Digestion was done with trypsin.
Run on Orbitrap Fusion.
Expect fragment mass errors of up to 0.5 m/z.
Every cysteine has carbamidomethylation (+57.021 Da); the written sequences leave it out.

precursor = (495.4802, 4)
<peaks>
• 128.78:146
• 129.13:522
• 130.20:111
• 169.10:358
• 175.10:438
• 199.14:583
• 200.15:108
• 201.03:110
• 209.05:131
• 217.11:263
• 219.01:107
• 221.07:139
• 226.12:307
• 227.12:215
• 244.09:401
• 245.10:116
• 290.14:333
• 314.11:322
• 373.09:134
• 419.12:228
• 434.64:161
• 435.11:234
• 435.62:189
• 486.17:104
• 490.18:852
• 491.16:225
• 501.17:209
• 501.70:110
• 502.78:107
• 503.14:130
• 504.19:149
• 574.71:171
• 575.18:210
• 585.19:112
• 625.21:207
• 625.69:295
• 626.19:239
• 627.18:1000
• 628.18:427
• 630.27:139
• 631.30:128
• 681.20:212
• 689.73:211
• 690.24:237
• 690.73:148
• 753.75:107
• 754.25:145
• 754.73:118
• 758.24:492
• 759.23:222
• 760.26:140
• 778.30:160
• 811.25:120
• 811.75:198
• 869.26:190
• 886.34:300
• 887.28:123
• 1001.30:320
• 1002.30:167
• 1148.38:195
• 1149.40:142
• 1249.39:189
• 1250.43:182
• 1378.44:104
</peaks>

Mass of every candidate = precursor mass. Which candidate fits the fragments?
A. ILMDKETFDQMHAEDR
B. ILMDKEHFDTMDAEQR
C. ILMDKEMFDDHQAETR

(A)
Matched b and y fragment ions: 21 for A, 15 for B and 13 for C.

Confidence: confident, 99%
Fragment assignments: 175.10: y1, 199.14: a2, 209.05: b2-H2O, 290.14: y2, 314.11: y5^2+, 419.12: y3, 490.18: y4, 491.16: y4 M+1, 501.17: y8^2+, 503.14: y12^3+, 575.18: y9^2+, 585.19: y14^3+, 625.69: y10^2+, 627.18: y5, 628.18: y5 M+1, 690.24: y11^2+, 754.25: y12^2+, 758.24: y6, 759.23: y6 M+1, 811.75: y13^2+, 869.26: y7-NH3, 886.34: y7, 887.28: y7 M+1, 1001.30: y8, 1002.30: y8 M+1, 1148.38: y9, 1149.40: y9 M+1, 1249.39: y10, 1250.43: y10 M+1, 1378.44: y11